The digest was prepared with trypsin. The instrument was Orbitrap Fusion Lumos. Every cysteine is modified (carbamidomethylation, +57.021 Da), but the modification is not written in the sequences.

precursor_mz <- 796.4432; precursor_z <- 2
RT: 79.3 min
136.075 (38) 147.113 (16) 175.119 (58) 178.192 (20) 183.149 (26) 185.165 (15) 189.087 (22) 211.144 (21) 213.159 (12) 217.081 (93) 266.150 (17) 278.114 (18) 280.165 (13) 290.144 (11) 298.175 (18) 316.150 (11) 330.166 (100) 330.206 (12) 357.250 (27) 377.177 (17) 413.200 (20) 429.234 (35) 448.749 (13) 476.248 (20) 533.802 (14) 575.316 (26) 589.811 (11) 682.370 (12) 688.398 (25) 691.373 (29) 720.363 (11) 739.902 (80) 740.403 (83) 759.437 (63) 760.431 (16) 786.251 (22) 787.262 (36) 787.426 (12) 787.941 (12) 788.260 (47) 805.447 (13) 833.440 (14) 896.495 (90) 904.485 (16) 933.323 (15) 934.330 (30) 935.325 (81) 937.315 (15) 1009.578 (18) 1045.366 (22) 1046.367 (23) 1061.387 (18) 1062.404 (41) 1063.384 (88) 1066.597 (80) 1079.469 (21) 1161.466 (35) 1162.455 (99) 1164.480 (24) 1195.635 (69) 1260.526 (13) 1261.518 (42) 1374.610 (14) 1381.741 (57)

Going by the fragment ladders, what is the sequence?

The precursor at m/z 796.4432 with charge 2+ has a neutral mass of 1590.872 Da.

The y-ion series, read from the C-terminus, with a start of 19.018 (water plus a proton):
y1 175.119: +156.101 = R
y2 290.144: +115.025 = D
y3 377.177: +87.033 = S
y4 476.248: +99.071 = V
y5 575.316: +99.068 = V
y6 688.398: +113.082 = L/I
y7 759.437: +71.039 = A
y8 896.495: +137.058 = H
y9 1009.578: +113.083 = L/I
y10 1066.597: +57.019 = G
y11 1195.635: +129.038 = E
y13 1381.741: +186.106 = a gap (could be S + V, in either order)
From the final y ion to the whole peptide (MH+): 210.14 = a gap (could be L/I + P, in either order)

b series, reading in from the N-terminus, initial value a proton (1.007):
b2 211.144: +210.137 = a gap (could be L/I + P, in either order)
b3 298.175: +87.031 = S
b ion 904.485: +606.310 = an unread stretch

Between the cleavages of b 298.175 and y 1195.635, by the precursor mass: 99.08 = V

The steps fix <gap 210.137>SVEGLHALVVSDR, where a mass stands for residues that they leave open. Each L may be isoleucine.

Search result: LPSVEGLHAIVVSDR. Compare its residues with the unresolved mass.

LP accounts for the 210.137 gap (calc. 210.137).
Whole peptide: calculated 1590.873 Da, measured 1590.872.

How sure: almost certain, 99%
Peaks accounted for:
mz,ion
175.119,y1
290.144,y2
377.177,y3
476.248,y4
575.316,y5
688.398,y6
759.437,y7
896.495,y8
448.749,y8++
1009.578,y9
1066.597,y10
533.802,y10++
1195.635,y11
1381.741,y13
691.373,y13++
739.902,y14++
211.144,b2
298.175,b3
904.485,b9
589.811,y11-NH3++
682.370,y13-H2O++
280.165,b3-H2O
183.149,a2
316.150,int(SVE)
413.200,int(PSVE)
740.403,y14++ iso1